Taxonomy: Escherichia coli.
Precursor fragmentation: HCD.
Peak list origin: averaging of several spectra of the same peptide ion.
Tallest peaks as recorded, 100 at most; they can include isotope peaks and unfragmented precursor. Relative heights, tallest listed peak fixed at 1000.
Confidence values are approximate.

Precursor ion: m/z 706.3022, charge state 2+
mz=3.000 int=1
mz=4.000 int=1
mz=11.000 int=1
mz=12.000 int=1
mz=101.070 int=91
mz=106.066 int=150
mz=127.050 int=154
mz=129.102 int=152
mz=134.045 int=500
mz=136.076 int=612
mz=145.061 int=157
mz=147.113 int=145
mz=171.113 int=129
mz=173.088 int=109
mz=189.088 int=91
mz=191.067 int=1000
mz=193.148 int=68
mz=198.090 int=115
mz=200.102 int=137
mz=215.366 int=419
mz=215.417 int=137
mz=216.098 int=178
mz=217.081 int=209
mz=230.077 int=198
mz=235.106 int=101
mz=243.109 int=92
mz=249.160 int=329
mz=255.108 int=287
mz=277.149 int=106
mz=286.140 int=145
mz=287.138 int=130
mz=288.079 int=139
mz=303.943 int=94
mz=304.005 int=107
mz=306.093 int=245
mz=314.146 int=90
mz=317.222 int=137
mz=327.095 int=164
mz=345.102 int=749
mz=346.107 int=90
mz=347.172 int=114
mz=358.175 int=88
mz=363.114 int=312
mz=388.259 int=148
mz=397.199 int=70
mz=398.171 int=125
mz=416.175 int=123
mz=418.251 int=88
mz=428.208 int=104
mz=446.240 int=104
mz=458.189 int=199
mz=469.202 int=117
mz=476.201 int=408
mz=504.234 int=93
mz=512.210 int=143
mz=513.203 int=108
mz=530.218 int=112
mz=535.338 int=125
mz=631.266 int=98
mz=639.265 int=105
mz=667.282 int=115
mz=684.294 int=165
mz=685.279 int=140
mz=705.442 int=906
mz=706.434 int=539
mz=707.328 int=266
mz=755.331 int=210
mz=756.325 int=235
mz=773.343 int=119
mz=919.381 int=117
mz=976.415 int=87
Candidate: TDAQNTAAYIGN[Deamidated]GD
Confidence: secure
Mods: deamidation on N12
Calculated monoisotopic mass: 1410.5899 Da
Source protein: Outer membrane porin C (ompC, P06996)
Protein's organism: Escherichia coli
Order not fixed by the main ion series: T1-D2, A3-Q4
Annotation: 134.05 [y1], 191.07 [y2], 306.09 [y3], 363.11 [y4], 476.20 [y5], 639.27 [y6], 217.08 [b2], 416.18 [b4], 530.22 [b5], 631.27 [b6], 773.34 [b8], 288.08 [y3-H2O], 345.10 [y4-H2O], 458.19 [y5-H2O], 398.17 [b4-H2O], 512.21 [b5-H2O], 513.20 [b5-NH3], 684.29 [b7-H2O], 685.28 [b7-NH3], 755.33 [b8-H2O], 756.33 [b8-NH3], 919.38 [b9-NH3], 189.09 [a2], 171.11 [int. IG], 198.09 [int. NT-H2O], 200.10 [int. AQ], 216.10 [int. NT], 230.08 [int. GN[Deamidated]G], 235.11 [int. AY], 243.11 [int. QN], 286.14 [int. IGN[Deamidated]], 287.14 [int. NTA], 314.15 [int. AQN], 358.18 [int. NTAA], 101.07 [imm(Q)], 136.08 [imm(Y)], 346.11 [y4-H2O iso1]